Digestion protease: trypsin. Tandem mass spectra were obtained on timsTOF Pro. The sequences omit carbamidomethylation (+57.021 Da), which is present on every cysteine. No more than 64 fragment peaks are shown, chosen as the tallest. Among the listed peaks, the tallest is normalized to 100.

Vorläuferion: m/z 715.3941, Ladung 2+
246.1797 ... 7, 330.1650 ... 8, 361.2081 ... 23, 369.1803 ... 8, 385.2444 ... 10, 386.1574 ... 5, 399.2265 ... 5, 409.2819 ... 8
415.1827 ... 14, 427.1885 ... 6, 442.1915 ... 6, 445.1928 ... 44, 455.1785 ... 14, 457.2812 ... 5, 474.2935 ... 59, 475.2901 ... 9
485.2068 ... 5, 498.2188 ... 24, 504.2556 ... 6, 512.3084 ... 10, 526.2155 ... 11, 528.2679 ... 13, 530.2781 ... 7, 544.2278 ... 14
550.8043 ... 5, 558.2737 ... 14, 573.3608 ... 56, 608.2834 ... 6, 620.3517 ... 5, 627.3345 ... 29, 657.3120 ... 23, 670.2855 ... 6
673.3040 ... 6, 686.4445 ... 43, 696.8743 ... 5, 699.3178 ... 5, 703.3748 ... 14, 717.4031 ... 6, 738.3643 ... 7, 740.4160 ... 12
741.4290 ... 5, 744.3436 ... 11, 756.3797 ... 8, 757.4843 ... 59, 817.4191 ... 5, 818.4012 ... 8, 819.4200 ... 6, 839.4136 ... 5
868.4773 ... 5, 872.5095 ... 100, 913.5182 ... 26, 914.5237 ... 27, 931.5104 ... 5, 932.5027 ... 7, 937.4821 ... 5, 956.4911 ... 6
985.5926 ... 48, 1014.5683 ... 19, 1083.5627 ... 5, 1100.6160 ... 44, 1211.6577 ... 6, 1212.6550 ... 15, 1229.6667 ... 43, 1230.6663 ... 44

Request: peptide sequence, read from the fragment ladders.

Precursor: m/z 715.3941; charge: 2+; neutral mass: 1428.774 Da.

The y-ion series, read from the C-terminus, with a start of 19.018 (water plus a proton):
y2 246.1797: +227.1619 = a gap (could be K + V, in either order)
y3 361.2081: +115.0284 = D
y4 474.2935: +113.0854 = L/I
y5 573.3608: +99.0673 = V
y6 686.4445: +113.0837 = L/I
y7 757.4843: +71.0398 = A
y8 872.5095: +115.0252 = D
y9 985.5926: +113.0831 = L/I
y10 1100.6160: +115.0234 = D
y11 1229.6667: +129.0507 = E
Difference between MH+ and the last y ion: 200.11 = a gap (could be L/I + S, or T + V, in either order)

Reading from the N-terminal end, the b series starts at a proton (1.007):
b? 330.1650: +329.1577 = an unresolved gap
b? 445.1928: +115.0278 = D
b? 558.2737: +113.0809 = L/I
b? 673.3040: +115.0303 = D
b? 744.3436: +71.0396 = A
b? 956.4911: +212.1475 = a gap (could be L/I + V, in either order)

What the steps support is {200.11}EDLDALVLD{227.1619}; they leave the rest open. Leu and Ile weigh the same, so both are written L.

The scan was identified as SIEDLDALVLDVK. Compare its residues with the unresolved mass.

The gap of 200.11 is SI, calculated 200.116.
The gap of 227.1619 is VK, calculated 227.163.
Its calculated mass is 1428.771 Da, and the precursor gives 1428.774.

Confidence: firm
Annotation:
  246.1797 y2
  330.1650 b3
  361.2081 y3
  399.2265 internal DALV
  415.1827 internal DLDA
  427.1885 b4-18
  445.1928 b4
  474.2935 y4
  530.2781 a5
  550.8043 y10^2
  558.2737 b5
  573.3608 y5
  673.3040 b6
  686.4445 y6
  744.3436 b7
  757.4843 y7
  839.4136 b8-18
  872.5095 y8
  956.4911 b9
  985.5926 y9
  1100.6160 y10
  1211.6577 y11-18
  1212.6550 y11-17
  1229.6667 y11
  1230.6663 y11 iso1